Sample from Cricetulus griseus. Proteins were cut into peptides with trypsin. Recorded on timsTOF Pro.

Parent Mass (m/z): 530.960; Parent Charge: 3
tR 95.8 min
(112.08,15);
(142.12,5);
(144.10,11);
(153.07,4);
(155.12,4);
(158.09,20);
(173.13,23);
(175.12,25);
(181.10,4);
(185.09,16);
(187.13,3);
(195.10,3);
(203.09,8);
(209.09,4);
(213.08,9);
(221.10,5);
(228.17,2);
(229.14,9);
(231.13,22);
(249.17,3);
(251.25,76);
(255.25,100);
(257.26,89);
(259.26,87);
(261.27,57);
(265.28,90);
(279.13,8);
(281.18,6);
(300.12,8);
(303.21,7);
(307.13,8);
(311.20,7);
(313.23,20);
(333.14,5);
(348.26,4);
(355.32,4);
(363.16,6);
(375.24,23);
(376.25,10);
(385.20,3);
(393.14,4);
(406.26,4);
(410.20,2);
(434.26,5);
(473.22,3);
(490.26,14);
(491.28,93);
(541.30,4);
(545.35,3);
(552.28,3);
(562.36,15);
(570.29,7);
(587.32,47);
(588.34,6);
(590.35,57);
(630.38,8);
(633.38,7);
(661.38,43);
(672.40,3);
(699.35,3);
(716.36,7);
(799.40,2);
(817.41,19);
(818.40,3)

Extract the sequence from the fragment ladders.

With a charge of 3+, the precursor at m/z 530.960 amounts to 1589.858 Da as a neutral molecule.

From a start of water plus a proton (19.018), the y ions read from the C-terminal end:
y1 175.12: +156.10 = R
y3 375.24: +200.12 = a gap that could be L/I + S, or T + V
y4 490.26: +115.02 = D
y5 587.32: +97.06 = P
y6 716.36: +129.04 = E
y7 817.41: +101.05 = T
Gap between the last y ion and the whole peptide (MH+): 773.46 = a gap of unknown composition

b ions read from the N-terminal end; the starting point is a proton (1.007):
b1 376.25: +375.24 = A with the terminal +304.21
b2 491.28: +115.03 = D
b3 590.35: +99.07 = V
b4 661.38: +71.03 = A

The complement of y 817.41 lies 113.08 from b 661.38: L/I

The steps fix (+304.21)-ADVALTEPD[200.12]R, where a mass stands for residues that they leave open. Each L may be isoleucine.

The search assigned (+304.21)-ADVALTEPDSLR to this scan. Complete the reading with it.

SL weighs 200.116, for the gap of 200.12.
Total: 1589.859 Da calculated, 1589.858 Da from the precursor.

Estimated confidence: 99%
Fragment annotation: 175.12 y_1+ +R; 375.24 y_3+ +SL; 490.26 y_4+ +D; 587.32 y_5+ +P; 716.36 y_6+ +E; 817.41 y_7+ +T; 376.25 b_1+ +(+304.21)-A; 491.28 b_2+ +D; 590.35 b_3+ +V; 661.38 b_4+ +A; 158.09 y_1-NH3+; 570.29 y_5-NH3+; 799.40 y_7-H2O+; 348.26 a_1+; 562.36 a_3+; 633.38 a_4+; 300.12 int. PDS